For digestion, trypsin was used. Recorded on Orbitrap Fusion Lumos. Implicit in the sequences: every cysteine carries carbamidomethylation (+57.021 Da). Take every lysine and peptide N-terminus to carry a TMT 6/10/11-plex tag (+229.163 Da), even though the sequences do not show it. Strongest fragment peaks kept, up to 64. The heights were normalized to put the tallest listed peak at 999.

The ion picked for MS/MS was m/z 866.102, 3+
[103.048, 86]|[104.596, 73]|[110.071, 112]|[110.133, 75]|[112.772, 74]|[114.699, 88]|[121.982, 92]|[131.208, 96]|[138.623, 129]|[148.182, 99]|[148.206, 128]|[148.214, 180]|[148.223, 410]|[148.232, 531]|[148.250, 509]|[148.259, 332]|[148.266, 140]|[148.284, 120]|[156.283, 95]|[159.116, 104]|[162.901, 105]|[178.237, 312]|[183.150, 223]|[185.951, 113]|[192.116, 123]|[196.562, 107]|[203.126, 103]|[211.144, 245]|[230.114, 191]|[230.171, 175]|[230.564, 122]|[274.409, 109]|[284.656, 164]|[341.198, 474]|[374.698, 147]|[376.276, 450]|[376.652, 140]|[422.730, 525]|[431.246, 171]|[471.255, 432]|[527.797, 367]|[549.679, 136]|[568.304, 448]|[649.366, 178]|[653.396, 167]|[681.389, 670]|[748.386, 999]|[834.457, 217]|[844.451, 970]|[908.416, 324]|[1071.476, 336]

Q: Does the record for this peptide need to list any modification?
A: No reportable modification.

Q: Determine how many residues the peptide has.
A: It has 17 residues.

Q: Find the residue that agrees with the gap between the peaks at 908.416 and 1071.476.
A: The peaks are 163.060 apart, matching tyrosine (Y) with residue mass 163.063.

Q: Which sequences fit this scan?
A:
#1 NSHLYPLIETQYCPCDK (0.99)

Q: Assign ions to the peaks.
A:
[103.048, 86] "?"|[104.596, 73] "?"|[110.071, 112] "Imm-H"|[110.133, 75] "?"|[112.772, 74] "?"|[114.699, 88] "?"|[121.982, 92] "?"|[131.208, 96] "?"|[138.623, 129] "?"|[148.182, 99] "?"|[148.206, 128] "?"|[148.214, 180] "?"|[148.223, 410] "?"|[148.232, 531] "?"|[148.250, 509] "?"|[148.259, 332] "?"|[148.266, 140] "?"|[148.284, 120] "?"|[156.283, 95] "?"|[159.116, 104] "?"|[162.901, 105] "?"|[178.237, 312] "?"|[183.150, 223] "int(PL-CO)"|[185.951, 113] "?"|[192.116, 123] "?"|[196.562, 107] "?"|[203.126, 103] "?"|[211.144, 245] "int(PL)"|[230.114, 191] "int(TQ)"|[230.171, 175] "cleaved tag"|[230.564, 122] "?"|[274.409, 109] "?"|[284.656, 164] "b3++"|[341.198, 474] "b4++"|[374.698, 147] "y4++"|[376.276, 450] "y1"|[376.652, 140] "?"|[422.730, 525] "b5++"|[431.246, 171] "b2"|[471.255, 432] "b6++"|[527.797, 367] "b7++"|[549.679, 136] "?"|[568.304, 448] "b3"|[649.366, 178] "?"|[653.396, 167] "a4"|[681.389, 670] "b4"|[748.386, 999] "y4"|[834.457, 217] "?"|[844.451, 970] "b5"|[908.416, 324] "y5"|[1071.476, 336] "y6"

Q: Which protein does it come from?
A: Thrombospondin type 1 domain containing 7A (THSD7A, A0ABI7W173), residues 963 to 979.

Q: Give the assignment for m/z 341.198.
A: m/z 341.198 = b4++; the first 4 residues (NSHL), charge 2+.